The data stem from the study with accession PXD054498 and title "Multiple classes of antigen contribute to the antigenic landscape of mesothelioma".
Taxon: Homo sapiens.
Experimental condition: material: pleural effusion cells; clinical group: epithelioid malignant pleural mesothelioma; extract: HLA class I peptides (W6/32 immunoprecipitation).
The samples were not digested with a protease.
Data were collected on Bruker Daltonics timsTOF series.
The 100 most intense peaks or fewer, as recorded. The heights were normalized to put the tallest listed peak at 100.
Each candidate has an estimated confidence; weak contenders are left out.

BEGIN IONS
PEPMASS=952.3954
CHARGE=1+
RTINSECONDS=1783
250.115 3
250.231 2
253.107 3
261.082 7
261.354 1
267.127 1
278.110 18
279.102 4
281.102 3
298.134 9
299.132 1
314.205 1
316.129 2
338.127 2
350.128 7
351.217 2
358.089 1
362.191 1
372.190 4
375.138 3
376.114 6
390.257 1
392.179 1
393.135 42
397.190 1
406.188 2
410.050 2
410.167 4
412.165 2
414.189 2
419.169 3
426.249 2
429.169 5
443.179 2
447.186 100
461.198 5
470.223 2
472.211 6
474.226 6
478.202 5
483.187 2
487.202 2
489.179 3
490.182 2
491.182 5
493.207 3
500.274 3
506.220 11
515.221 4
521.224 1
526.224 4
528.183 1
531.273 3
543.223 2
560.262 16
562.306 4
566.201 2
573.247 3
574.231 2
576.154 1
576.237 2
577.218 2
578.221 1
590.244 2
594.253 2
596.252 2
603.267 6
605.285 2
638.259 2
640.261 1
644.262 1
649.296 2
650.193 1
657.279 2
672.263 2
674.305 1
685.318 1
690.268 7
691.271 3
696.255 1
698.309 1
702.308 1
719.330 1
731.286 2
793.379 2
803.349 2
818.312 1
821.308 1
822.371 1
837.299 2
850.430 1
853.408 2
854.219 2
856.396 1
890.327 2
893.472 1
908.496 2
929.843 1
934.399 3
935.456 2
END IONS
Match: NYDIPAEM (firm, 99%)
Mods: none; Monoisotopic mass: 951.4008 Da; Backbone bonds with an ion: 6 of 7; From protein: Chloride intracellular channel protein 5 (CLIC5, Q9NZA1); Protein's organism: Homo sapiens; Order not shown by the fragments: N1-Y2
Annotated peaks:
a2	250.115
y2-H2O	261.082
b2	278.110
y2	279.102
internal PAE	298.134
internal PAE isotope	299.132
y3	350.128
internal YDI	392.179
b3	393.135
y4-H2O	429.169
y4	447.186
b4	506.220
y5	560.262
b5	603.267
b6-NH3	657.279
b6	674.305
b7	803.349
prec-H2O	934.399